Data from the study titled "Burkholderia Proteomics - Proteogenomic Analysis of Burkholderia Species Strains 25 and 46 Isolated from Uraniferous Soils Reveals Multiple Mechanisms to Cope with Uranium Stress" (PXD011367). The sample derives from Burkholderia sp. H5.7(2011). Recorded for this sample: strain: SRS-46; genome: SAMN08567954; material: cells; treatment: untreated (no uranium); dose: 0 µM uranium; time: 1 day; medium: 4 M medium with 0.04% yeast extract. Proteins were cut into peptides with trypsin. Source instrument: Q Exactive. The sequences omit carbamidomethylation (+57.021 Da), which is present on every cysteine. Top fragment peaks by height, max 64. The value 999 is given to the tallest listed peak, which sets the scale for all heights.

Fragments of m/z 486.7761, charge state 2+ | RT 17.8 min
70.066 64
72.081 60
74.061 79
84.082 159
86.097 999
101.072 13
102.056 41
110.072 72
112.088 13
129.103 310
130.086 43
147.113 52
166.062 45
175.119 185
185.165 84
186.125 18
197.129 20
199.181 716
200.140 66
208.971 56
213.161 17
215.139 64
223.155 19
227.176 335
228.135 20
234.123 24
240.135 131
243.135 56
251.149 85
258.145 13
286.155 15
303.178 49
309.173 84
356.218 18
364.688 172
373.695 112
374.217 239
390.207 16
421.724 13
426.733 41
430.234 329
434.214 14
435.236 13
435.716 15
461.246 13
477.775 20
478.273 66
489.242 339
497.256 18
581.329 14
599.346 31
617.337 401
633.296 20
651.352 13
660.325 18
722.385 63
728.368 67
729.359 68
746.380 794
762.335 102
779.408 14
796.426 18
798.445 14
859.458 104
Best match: LLEKDAQR, 99%
Mods: none | Calculated monoisotopic mass: 971.5400 Da | Intensity explained: 78%
Explained peaks: 84.08 [imm(K-NH3)], 86.10 [imm(L/I)], 101.07 [imm(Q)], 102.06 [imm(E)], 112.09 [imm(R-NH3)], 175.12 [y1], 199.18 [a2], 215.14 [internal-LE-CO], 227.18 [b2], 240.14 [internal-EK-H2O], 243.14 [internal-LE], 258.15 [internal-EK], 286.16 [y2-NH3], 303.18 [y2], 309.17 [y5++], 356.22 [b3], 364.69 [y6-H2O++], 373.70 [y6++], 374.22 [y3], 421.72 [y7-NH3++], 430.23 [y7++], 477.78 [prec-H2O++], 489.24 [y4], 581.33 [b5-H2O], 599.35 [b5], 617.34 [y5], 728.37 [y6-H2O], 729.36 [y6-NH3], 746.38 [y6], 798.45 [b7], 859.46 [y7]